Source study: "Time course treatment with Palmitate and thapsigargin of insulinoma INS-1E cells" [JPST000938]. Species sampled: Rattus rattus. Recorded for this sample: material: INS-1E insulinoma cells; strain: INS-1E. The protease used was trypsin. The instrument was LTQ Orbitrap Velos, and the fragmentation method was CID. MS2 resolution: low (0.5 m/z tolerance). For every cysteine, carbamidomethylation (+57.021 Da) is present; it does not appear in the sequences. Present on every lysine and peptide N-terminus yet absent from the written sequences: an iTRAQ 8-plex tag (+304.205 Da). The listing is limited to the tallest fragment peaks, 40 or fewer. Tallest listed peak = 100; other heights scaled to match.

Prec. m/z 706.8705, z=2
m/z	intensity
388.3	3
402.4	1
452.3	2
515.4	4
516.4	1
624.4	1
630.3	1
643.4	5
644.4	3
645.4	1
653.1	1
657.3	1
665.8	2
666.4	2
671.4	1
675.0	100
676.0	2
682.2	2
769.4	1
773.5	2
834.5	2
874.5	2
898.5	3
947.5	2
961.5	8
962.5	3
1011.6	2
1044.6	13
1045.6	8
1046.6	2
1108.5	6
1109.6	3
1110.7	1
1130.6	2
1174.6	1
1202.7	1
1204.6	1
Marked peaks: 961.5: y8, 515.4: y4, 962.5: y8 M+1, 898.5: b5, 874.5: y7, 452.3: b1, 773.5: y6, 1011.6: b6, 769.4: b4, 516.4: y4 M+1
Putative peptide: M(+15.99)STEEIVQR
Estimated probability: 90%
Mods: oxidation on M1
Formula: C51[13C]7H101N16[15N]O21S
Protein match: 26S proteasome regulatory subunit 6A (Psmc3, Q63569)
Neutral mass: 1411.726 Da
Residues whose order the peaks leave open: V7-R9